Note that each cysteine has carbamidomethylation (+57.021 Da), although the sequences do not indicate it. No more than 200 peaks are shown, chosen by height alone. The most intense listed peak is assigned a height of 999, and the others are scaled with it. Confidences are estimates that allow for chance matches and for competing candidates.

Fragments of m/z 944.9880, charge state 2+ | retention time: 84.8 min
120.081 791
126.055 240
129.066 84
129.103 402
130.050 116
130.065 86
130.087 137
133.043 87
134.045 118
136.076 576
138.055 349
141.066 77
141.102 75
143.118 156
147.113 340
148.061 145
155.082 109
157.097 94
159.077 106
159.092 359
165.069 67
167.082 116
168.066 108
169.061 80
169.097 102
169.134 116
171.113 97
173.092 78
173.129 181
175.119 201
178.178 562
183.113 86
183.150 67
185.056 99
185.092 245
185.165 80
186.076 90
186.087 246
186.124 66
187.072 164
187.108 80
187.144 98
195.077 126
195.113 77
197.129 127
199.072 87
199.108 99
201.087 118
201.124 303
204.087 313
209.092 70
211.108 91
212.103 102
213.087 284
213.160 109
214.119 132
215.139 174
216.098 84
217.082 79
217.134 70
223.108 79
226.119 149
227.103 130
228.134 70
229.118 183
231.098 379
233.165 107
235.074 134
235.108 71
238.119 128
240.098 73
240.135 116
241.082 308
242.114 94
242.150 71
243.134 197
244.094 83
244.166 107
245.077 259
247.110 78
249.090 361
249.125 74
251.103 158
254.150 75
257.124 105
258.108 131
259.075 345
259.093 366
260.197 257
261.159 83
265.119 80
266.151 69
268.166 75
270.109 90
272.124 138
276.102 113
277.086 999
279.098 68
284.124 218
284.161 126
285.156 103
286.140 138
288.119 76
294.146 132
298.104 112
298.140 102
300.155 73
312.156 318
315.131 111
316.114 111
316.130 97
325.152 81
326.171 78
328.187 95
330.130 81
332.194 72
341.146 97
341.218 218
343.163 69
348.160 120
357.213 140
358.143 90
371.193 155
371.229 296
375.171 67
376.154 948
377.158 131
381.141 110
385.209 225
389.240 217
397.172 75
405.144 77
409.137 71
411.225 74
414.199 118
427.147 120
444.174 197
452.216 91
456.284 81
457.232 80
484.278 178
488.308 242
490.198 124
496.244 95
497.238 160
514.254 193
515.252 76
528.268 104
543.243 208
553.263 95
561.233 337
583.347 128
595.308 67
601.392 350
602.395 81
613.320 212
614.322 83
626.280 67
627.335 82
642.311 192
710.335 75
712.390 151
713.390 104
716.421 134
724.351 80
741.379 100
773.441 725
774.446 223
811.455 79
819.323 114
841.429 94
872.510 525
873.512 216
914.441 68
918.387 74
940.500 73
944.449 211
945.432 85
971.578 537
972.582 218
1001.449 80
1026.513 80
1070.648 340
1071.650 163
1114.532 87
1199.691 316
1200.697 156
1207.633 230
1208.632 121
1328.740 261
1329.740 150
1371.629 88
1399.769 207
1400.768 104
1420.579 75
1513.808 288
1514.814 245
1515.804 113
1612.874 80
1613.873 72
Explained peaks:
147.11	y1 +K
260.20	y2 +I
389.24	y3 +E
488.31	y4 +V
601.39	y5 +L
716.42	y6 +D
773.44	y7 +G
872.51	y8 +V
971.58	y9 +V
1070.65	y10 +V
1199.69	y11 +E
1328.74	y12 +E
1399.77	y13 +A
1513.81	y14 +N
1612.87	y15 +V
277.09	b2 +M[Oxidation]Q[Deamidated]
376.15	b3 +V
490.20	b4 +N
561.23	b5 +A
819.32	b7 +EE
918.39	b8 +V
129.10	y1-H2O
130.09	y1-NH3
371.23	y3-H2O
213.09	b2-CH4SO
259.08	b2-H2O
312.16	b3-CH4SO
358.14	b3-H2O
497.24	b5-CH4SO
626.28	b6-CH4SO
249.09	a2
348.16	a3
272.12	VGD internal
285.16	VNA internal
286.14	GDL internal
315.13	NAE internal
328.19	EVV internal
330.13	AEE internal
343.16	Q[Deamidated]VN internal
371.19	VVGD internal
385.21	VGDL internal
414.20	Q[Deamidated]VNA internal
444.17	NAEE internal
457.23	EEVV internal
377.16	b3 iso1
602.40	y5 iso1
774.45	y7 iso1
873.51	y8 iso1
972.58	y9 iso1
1071.65	y10 iso1
1200.70	y11 iso1
1329.74	y12 iso1
1400.77	y13 iso1
1514.81	y14 iso1
1515.80	y14 iso2
1613.87	y15 iso1
Sequences that fit:
1. M[Oxidation]Q[Deamidated]VNAEEVVVGDLVEIK, probability 0.99
PTMs: oxidation on M1 and deamidation on Q2; Formula: C81H137N19O30S; Mass error: +6.1 ppm; Cleavages seen: 15 of 16; Neutral mass: 1887.961 Da; Order not fixed by the main ion series: M1-Q2

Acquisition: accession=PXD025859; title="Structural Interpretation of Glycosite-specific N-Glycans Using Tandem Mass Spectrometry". Conditions of this sample: organism: Mus musculus; material: brain; treatment: sialidase. Digestion was done with trypsin. Recorded with HCD fragmentation (instrument: Orbitrap Fusion Lumos).